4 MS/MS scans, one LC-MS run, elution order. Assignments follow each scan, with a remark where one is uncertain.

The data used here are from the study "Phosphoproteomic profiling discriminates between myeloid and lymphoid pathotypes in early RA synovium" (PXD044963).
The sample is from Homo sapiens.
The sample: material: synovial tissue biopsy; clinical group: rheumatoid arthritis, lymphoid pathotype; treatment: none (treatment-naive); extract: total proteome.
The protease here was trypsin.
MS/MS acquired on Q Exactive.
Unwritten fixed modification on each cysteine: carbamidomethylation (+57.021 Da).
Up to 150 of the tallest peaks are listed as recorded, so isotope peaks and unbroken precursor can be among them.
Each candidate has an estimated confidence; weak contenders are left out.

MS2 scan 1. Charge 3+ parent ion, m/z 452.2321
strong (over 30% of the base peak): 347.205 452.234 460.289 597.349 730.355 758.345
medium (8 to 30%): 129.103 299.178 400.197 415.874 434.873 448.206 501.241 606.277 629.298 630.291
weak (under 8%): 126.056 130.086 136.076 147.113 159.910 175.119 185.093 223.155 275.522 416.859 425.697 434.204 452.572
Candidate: RENTQ(deam)QHITAR, probability 60%; or RENTQQ(deam)HITAR, probability 35%
These differ only in where the modification sits.
Protein match: Cathepsin G (CTSG, P08311)
Protein positions: 82-92
Interpreted peaks (best match):
| m/z | ion |
|---|---|
| 758.345 | b6 |
| 460.289 | y4 |
| 730.355 | a6 |
| 597.349 | y5 |
| 452.234 | precursor+++ |
| 347.205 | y3 |
| 448.206 | b7++ |
| 630.291 | b5 |
| 501.241 | b4 |
| 299.178 | y5++ |
| 400.197 | b3 |
| 452.572 | precursor+++ M+1 |
| 175.119 | y1 |

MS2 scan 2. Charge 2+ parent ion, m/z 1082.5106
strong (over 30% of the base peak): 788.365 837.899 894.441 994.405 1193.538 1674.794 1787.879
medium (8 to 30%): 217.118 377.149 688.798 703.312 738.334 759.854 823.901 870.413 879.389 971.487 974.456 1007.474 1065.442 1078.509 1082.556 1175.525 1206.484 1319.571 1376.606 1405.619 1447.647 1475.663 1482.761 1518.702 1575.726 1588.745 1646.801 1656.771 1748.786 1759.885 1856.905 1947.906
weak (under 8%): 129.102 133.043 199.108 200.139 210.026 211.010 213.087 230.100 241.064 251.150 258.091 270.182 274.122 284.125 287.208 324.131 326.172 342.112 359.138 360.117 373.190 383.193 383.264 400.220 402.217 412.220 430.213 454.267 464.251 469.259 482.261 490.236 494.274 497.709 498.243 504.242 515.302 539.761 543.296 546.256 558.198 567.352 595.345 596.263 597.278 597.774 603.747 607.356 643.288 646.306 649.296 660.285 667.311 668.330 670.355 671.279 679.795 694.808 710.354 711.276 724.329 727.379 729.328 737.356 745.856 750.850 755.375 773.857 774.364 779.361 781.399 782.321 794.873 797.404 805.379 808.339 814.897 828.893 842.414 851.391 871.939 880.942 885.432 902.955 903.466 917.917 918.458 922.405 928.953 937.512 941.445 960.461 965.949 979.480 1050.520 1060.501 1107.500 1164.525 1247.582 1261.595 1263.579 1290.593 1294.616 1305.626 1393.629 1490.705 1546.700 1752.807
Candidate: KAPDAGGCLHADPDLGVLCPT, probability 99%
Modified residues: only the fixed ones
Theoretical neutral mass: 2163.0089 Da
Matched intensity: 62%
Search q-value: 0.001
Protein match: Fibrinogen beta chain (FGB, P02675)
Protein positions: 88-108
Cleavage: one end was not made by the enzyme
Interpreted peaks:
| m/z | ion |
|---|---|
| 1193.538 | b12 |
| 1787.879 | b18 |
| 837.899 | b17++ |
| 1674.794 | b17 |
| 788.365 | b16++ |
| 894.441 | b18++ |
| 1405.619 | b14 |
| 1078.509 | b11 |
| 1518.702 | b15 |
| 1947.906 | b19 |
| 974.456 | b19++ |
| 1575.726 | b16 |
| 1007.474 | b10 |
| 1646.801 | a17 |
| 1656.771 | b17-H2O |
| 1759.885 | a18 |
| 377.149 | y3 |
| 759.854 | b15++ |
| 1175.525 | b12-H2O |
| 870.413 | b9 |
| 703.312 | b14++ |
| 217.118 | y2 |
| 971.487 | y9 |
| 1752.807 | y17 |
| 597.278 | b12++ |
| 828.893 | b17-H2O++ |
| 1050.520 | a11 |
| 779.361 | b16-H2O++ |
| 1294.616 | y12 |
| 979.480 | a10 |
| 1490.705 | a15 |
| 885.432 | b18-H2O++ |
| 359.138 | y3-H2O |
| 595.345 | PDLGVL internal |
| 1290.593 | b13 |
| 482.261 | PDLGV internal |
| 1060.501 | b11-H2O |
| 750.850 | b15-H2O++ |
| 412.220 | b4 |
| 965.949 | b19-NH3++ |
| 597.774 | b12++ M+1 |
| 430.213 | GVLC internal |
| 274.122 | CL internal |
| 383.193 | PDLG internal |
| 258.091 | CP internal |
| 270.182 | LGV internal |
| 326.172 | PDL internal |
| 490.236 | y4 |
| 558.198 | PDAGGC internal |
| 539.761 | b11++ |
| 284.125 | APD internal |
| 213.087 | PD internal |
| 373.190 | VLC internal |
| 504.242 | b10++ |
| 200.139 | b2 |
| 324.131 | HAD internal |
| 383.264 | LGVL internal |
| 199.108 | y2-H2O |
| 133.043 | Imm-C(cam) |
| 251.150 | LH internal |

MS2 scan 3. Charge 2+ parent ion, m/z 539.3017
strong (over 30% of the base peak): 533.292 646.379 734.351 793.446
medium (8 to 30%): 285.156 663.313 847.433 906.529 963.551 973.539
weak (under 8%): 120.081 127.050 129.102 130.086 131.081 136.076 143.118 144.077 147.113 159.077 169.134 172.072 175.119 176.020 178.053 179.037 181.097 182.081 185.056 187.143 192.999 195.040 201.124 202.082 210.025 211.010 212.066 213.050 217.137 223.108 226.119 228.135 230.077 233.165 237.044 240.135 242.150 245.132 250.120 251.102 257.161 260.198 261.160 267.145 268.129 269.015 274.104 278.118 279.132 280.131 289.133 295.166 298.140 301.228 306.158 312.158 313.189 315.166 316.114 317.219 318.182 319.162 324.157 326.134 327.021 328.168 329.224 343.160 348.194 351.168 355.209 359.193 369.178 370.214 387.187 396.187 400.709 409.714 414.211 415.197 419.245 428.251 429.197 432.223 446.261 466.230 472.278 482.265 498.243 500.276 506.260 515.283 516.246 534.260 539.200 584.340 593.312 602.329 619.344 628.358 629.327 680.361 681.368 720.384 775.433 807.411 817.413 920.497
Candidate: NGLFLSEGLK, probability 99%
Modified residues: none
Theoretical neutral mass: 1076.5866 Da
Matched intensity: 53%
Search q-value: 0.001
Protein match: Alpha-1-antitrypsin (SERPINA1, P01009)
Protein positions: 140-149
Cleavage: one end was not made by the enzyme
Interpreted peaks:
| m/z | ion |
|---|---|
| 793.446 | y7 |
| 646.379 | y6 |
| 533.292 | y5 |
| 906.529 | y8 |
| 963.551 | y9 |
| 285.156 | b3 |
| 172.072 | b2 |
| 317.219 | y3 |
| 446.261 | y4 |
| 268.129 | b3-NH3 |
| 120.081 | Imm-F |
| 775.433 | y7-H2O |
| 387.187 | LSEG internal |
| 428.251 | y4-H2O |
| 274.104 | SEG internal |
| 233.165 | LF-CO internal |
| 261.160 | LF internal |
| 147.113 | y1 |
| 144.077 | a2 |
| 129.102 | y1-H2O |
| 260.198 | y2 |
| 257.161 | a3 |
| 130.086 | y1-NH3 |
| 515.283 | y5-H2O |
| 318.182 | GLF internal |
| 432.223 | b4 |
| 415.197 | b4-NH3 |
| 201.124 | LS internal |
| 414.211 | b4-H2O |
| 348.194 | FLS internal |

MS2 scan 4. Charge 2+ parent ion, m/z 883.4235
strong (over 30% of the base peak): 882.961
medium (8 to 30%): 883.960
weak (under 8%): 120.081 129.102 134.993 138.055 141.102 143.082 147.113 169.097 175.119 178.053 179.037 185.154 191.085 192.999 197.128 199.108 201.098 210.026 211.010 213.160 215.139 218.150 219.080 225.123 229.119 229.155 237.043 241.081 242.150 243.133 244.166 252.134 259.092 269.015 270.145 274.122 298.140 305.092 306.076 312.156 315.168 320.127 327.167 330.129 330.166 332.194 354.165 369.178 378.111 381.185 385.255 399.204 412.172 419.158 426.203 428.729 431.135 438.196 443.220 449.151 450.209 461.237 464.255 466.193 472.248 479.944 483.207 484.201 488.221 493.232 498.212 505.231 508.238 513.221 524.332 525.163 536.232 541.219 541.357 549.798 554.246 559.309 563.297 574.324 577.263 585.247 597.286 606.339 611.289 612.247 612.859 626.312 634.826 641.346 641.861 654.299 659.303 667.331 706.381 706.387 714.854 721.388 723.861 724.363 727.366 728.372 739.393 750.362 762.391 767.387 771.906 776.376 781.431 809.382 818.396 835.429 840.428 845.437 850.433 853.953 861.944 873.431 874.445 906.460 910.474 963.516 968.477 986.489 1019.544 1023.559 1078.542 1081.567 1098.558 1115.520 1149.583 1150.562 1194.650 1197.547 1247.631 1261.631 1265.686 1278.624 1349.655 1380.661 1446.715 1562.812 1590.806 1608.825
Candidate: SMTPAQ(deam)ADLEFLENAK, probability 90%
Modified residues: deamidation on Q6
Theoretical neutral mass: 1764.8240 Da
Matched intensity: 19%
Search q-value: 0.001
Protein match: Protein 4.1 (EPB41, P11171)
Protein positions: 376-391
Interpreted peaks:
| m/z | ion |
|---|---|
| 1446.715 | y13 |
| 1278.624 | y11 |
| 1149.583 | y10 |
| 1349.655 | y12 |
| 1078.542 | y9 |
| 850.433 | y7 |
| 963.516 | y8 |
| 721.388 | y6 |
| 723.861 | y13++ |
| 461.237 | y4 |
| 574.324 | y5 |
| 219.080 | b2 |
| 298.140 | PAQ(deam) internal |
| 332.194 | y3 |
| 191.085 | a2 |
| 369.178 | PAQ(deam)A internal |
| 320.127 | b3 |
| 169.097 | PA internal |
| 270.145 | TPA internal |
| 315.168 | y3-NH3 |
| 141.102 | PA-CO internal |
| 597.286 | PAQ(deam)ADL internal |
| 252.134 | TPA-H2O internal |
| 714.854 | y13-H2O++ |
| 129.102 | y1-H2O |
| 225.123 | LE-H2O internal |
| 120.081 | Imm-F |
| 147.113 | y1 |
| 199.108 | TP internal |
| 505.231 | DLEF internal |
| 218.150 | y2 |
| 215.139 | LE-CO internal |
| 243.133 | LE internal |
| 229.119 | DL internal |
| 488.221 | b5 |